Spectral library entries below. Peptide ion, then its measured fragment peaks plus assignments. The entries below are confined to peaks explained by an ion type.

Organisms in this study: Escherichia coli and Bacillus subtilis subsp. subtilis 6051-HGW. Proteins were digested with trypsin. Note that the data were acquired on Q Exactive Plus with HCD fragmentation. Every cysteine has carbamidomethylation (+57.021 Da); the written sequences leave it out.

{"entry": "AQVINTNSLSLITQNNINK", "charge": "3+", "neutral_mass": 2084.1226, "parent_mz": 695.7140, "mz_array": [147.112,173.128,183.076,183.112,185.164,200.103,201.123,213.160,216.097,228.133,229.093,230.113,244.129,261.156,299.171,374.241,412.254,488.283,602.326,713.363,730.389,810.409,811.400,814.411,828.419,831.431,944.514,1010.532,1011.518,1028.532,1057.606,1144.627], "intensity_array": [60,63,302,43,46,871,44,54,48,51,44,52,67,379,503,45,159,114,275,171,227,65,60,48,69,999,468,261,123,52,131,308], "annotation": ["y1","SL-CO internal","b2-NH3","SL-H2O internal","VI-CO internal","b2","SL internal","VI internal","NT internal","QV internal","NN internal","TQ internal","y2-NH3","y2","b3","y3","b4","y4","y5","y6-NH3","y6","b8-H2O","b8-NH3","y7-NH3","b8","y7","y8","b10-H2O","b10-NH3","b10","y9","y10"]}
How sure: very strong

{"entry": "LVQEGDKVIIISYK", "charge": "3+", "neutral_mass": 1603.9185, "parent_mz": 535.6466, "mz_array": [129.103,130.086,136.075,147.113,185.165,199.180,201.124,213.159,227.174,228.133,258.107,310.177,397.207,510.296,623.377,632.866,633.364,687.887,688.376,696.891,736.459,746.424,835.530], "intensity_array": [495,92,282,338,999,50,66,280,43,61,41,251,417,218,268,81,82,304,479,103,226,215,70], "annotation": ["y1-H2O","y1-NH3","imm Y","y1","a2","II-CO internal","IS internal","b2","II internal","VQ internal","QE internal","y2","y3","y4","y5","y11 2+","y11 2+ 13C","y12-H2O 2+","y12-NH3 2+","y12 2+","y6","y13 2+","y7"]}
How sure: very strong